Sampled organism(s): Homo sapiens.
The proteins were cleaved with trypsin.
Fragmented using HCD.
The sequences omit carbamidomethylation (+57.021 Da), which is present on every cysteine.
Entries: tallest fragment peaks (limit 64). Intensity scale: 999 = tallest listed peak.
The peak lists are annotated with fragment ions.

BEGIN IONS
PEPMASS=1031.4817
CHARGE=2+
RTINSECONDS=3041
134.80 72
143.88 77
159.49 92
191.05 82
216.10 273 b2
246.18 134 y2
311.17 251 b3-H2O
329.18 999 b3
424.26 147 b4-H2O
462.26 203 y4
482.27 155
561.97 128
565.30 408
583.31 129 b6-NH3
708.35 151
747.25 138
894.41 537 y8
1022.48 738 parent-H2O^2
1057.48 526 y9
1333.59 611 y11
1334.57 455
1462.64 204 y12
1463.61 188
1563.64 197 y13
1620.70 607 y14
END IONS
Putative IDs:
* QSLLGTEFEYTDSESEVK | firm, 99%
Mass error: +3.0 ppm
Share of listed intensity explained: 74%
Backbone bonds with an ion: 10 of 17
From protein: Trinucleotide repeat-containing gene 18 protein (TNRC18, O15417)
Position in protein: 1903-1920
Species: Homo sapiens
Neutral mass: 2060.949 Da
Residues the ladder does not order: Q1-S2, F8-E9, T11-E14, S15-E16, V17-K18